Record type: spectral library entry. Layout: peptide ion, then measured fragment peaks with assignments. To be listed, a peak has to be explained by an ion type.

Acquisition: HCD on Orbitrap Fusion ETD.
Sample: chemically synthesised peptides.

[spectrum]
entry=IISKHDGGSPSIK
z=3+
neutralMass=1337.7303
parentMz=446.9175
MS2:
110.071 [0.17] [Imm-H];
129.102 [0.62] [y1-H2O];
130.086 [0.14] [y1-NH3];
147.112 [0.36] [y1];
199.181 [0.71] [a2];
216.135 [0.17] [internal-SK];
227.175 [0.12] [b2];
253.094 [0.05] [internal-HD];
260.194 [0.04] [y2];
439.235 [0.04] [b9-H2O++];
440.220 [0.04] [y9-H2O++];
444.279 [0.12] [y4];
449.223 [0.75] [y9++];
468.220 [0.06] [internal-SKHD];
513.272 [0.05] [y10++];
513.773 [0.06] [y10++ 13C];
547.778 [0.11] [y11-H2O++];
556.789 [1.00] [y11++];
604.328 [0.05] [y12-H2O++];
604.819 [0.05] [y12-NH3++];
613.332 [0.72] [y12++];
645.356 [0.21] [y7];
760.390 [0.36] [y8];
897.440 [0.38] [y9]
Confidence: 99%

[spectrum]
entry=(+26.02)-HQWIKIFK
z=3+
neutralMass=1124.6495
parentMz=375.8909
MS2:
101.107 [0.02] [Imm-K];
110.071 [0.05] [Imm-H];
120.081 [0.39] [Imm-F];
129.102 [1.00] [y1-H2O];
130.086 [0.22] [y1-NH3];
136.087 [0.16] [a1];
147.113 [0.29] [y1];
164.082 [0.12] [b1];
233.165 [0.15] [internal-IF-CO];
239.614 [0.02] [b3++];
242.186 [0.05] [internal-IK];
259.673 [0.03] [y4-NH3++];
261.159 [0.05] [internal-IF];
264.146 [0.04] [a2];
275.114 [0.05] [b2-NH3];
276.170 [0.05] [y2-H2O];
277.154 [0.02] [y2-NH3];
292.140 [0.53] [b2];
294.181 [0.44] [y2];
315.146 [0.02] [internal-QW];
389.256 [0.04] [y3-H2O];
407.266 [0.18] [y3];
407.739 [0.08] [b6-H2O++];
416.746 [0.13] [b6++];
450.225 [0.14] [a3];
478.220 [0.55] [b3];
490.284 [0.05] [b7++];
517.349 [0.04] [y4-H2O];
535.360 [0.19] [y4];
563.309 [0.08] [a4];
591.305 [0.26] [b4];
719.404 [0.06] [b5]
Confidence: 90%